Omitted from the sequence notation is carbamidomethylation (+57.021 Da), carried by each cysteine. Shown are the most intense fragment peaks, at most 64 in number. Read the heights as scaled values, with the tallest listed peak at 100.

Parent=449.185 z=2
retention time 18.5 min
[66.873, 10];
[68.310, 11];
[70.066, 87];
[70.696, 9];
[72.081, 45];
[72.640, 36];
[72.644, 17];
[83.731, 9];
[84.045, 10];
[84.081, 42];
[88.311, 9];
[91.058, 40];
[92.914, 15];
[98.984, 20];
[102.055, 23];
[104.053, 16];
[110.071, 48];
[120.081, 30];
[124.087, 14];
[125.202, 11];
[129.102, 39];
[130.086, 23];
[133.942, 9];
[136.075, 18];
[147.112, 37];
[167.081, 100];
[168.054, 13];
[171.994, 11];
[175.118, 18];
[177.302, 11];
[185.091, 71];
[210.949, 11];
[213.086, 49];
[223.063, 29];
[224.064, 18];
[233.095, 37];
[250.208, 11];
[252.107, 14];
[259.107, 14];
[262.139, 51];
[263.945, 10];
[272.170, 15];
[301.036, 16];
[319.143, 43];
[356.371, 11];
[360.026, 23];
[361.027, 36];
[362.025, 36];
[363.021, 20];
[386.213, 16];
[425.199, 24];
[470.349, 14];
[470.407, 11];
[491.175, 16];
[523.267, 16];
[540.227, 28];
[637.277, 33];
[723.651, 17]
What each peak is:
imm(P) 70.066
imm(E-H2O) 84.045
imm(K-NH3) 84.081
a1 102.055
imm(M) 104.053
y1-H2O 129.102
y1-NH3 130.086
imm(Y) 136.075
y1 147.112
a2 233.095
y2 262.139
y5^2 319.143
y3 425.199
PDYD internal 491.175
y4 540.227
y5 637.277
Possible identities:
1. EMPDYDK (confidence 99%)
Modified residues: none
Elemental formula: C38H56N8O15S
Matched intensity: 36%
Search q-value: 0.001
Species: Nitrospira moscoviensis
Stretches of unproven order: E1-M2

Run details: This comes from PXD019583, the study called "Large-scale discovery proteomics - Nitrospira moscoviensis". Source organism: Nitrospira moscoviensis. Sample conditions: run type: fraction series; strain: M-1; genome: NZ_CP011801.1; material: cells; medium: NOB mineral salts medium with nitrite; setting: membrane bioreactor, steady state; extract: soluble protein fraction, high pH reversed-phase fractionated; fraction: high pH fraction 8. The proteins underwent trypsin digestion. The mass spectrometer used for acquisition was Q Exactive.